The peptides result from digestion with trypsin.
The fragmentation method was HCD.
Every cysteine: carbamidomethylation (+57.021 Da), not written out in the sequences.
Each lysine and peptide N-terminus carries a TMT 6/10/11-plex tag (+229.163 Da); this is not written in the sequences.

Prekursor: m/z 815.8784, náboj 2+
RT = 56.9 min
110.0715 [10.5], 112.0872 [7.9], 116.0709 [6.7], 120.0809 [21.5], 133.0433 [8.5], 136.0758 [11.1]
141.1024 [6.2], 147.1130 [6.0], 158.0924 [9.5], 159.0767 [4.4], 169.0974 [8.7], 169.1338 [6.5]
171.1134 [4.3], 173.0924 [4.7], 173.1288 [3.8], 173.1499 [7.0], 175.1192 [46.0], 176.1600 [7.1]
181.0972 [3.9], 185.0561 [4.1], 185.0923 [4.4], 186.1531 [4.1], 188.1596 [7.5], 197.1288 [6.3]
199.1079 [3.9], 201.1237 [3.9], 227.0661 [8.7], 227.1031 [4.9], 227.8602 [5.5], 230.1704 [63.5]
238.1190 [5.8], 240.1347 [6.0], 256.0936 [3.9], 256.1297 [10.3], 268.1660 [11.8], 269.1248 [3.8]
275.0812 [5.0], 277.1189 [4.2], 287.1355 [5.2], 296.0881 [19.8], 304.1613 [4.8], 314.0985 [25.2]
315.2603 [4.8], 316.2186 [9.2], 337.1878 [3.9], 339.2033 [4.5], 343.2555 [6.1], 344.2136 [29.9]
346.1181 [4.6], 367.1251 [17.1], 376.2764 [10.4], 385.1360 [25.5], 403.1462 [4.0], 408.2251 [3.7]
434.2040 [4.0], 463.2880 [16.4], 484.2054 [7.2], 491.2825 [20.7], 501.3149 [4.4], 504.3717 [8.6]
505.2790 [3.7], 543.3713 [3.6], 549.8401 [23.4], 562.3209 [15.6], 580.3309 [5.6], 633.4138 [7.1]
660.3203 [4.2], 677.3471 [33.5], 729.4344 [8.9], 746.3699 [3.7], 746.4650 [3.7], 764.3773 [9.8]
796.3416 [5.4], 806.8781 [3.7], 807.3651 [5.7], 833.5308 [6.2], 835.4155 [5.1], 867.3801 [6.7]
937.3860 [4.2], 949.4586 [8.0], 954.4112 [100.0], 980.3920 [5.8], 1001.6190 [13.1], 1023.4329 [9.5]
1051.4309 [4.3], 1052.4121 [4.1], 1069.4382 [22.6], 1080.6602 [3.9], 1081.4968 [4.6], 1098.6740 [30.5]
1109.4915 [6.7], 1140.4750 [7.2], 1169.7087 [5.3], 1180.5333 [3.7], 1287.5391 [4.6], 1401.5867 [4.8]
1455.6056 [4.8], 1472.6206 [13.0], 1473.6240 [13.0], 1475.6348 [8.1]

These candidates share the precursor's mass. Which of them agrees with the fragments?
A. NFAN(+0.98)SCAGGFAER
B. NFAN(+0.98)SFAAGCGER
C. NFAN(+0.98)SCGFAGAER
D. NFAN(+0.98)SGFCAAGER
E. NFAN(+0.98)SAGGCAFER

E = NFAN(+0.98)SAGGCAFER. The b and y ion matches total 13 for A, 12 for B, 12 for C, 12 for D and 17 for E.

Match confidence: 99%
Peak identities: 175.1192 [y1], 304.1613 [y2], 796.3416 [y7], 867.3801 [y8], 954.4112 [y9], 1069.4382 [y10], 1140.4750 [y11], 1287.5391 [y12], 344.2136 [b1], 491.2825 [b2], 562.3209 [b3], 677.3471 [b4], 764.3773 [b5], 835.4155 [b6], 949.4586 [b8], 1109.4915 [b9], 1180.5333 [b10], 158.0924 [y1-NH3], 287.1355 [y2-NH3], 434.2040 [y3-NH3], 937.3860 [y9-NH3], 1051.4309 [y10-H2O], 1052.4121 [y10-NH3], 660.3203 [b4-NH3], 746.3699 [b5-H2O], 316.2186 [a1], 463.2880 [a2], 1081.4968 [a9], 806.8781 [p-H2O++], 807.3651 [p-NH3++], 159.0767 [int SA], 275.0812 [int GGC], 277.1189 [int FE], 346.1181 [int AGGC], 112.0872 [imm R-NH3], 120.0809 [imm F], 133.0433 [imm C(cam)], 230.1704 [whole tag]